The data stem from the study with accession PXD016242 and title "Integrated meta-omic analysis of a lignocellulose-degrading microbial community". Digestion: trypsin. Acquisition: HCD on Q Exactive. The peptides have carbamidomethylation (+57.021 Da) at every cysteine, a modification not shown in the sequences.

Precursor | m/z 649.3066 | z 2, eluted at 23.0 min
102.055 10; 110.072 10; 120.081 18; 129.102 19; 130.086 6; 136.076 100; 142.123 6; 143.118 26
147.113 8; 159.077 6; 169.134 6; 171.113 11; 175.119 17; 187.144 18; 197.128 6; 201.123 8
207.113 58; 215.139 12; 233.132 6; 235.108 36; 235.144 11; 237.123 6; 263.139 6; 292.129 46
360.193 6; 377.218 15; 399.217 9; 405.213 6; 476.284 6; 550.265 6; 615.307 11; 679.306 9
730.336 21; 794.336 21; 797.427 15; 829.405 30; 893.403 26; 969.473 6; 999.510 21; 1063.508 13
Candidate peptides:
- AYGIVDEVM[+15.9949]ER - 99%
Elemental formula: C55H88N14O20S
Mass error: -2.6 ppm
Share of listed intensity explained: 72%
Observed mass: 1296.599 Da
Order not fixed by the main ion series: A1-Y2, V8-E10
Assignments:
102.055 10 imm(E); 110.072 10 ?; 120.081 18 ?; 129.102 19 ?; 130.086 6 ?; 136.076 100 imm(Y); 142.123 6 ?; 143.118 26 internal GI-CO
147.113 8 ?; 159.077 6 ?; 169.134 6 ?; 171.113 11 internal GI; 175.119 17 y1+; 187.144 18 ?; 197.128 6 ?; 201.123 8 ?
207.113 58 a2+; 215.139 12 ?; 233.132 6 ?; 235.108 36 b2+; 235.144 11 ?; 237.123 6 ?; 263.139 6 ?; 292.129 46 b3+
360.193 6 ?; 377.218 15 a4+; 399.217 9 ?; 405.213 6 b4+; 476.284 6 ?; 550.265 6 y4+; 615.307 11 y5-CH4SO+; 679.306 9 y5+
730.336 21 b7-H2O+; 794.336 21 y6+; 797.427 15 ?; 829.405 30 b8-H2O+; 893.403 26 y7+; 969.473 6 ?; 999.510 21 y9-CH4SO+; 1063.508 13 y9+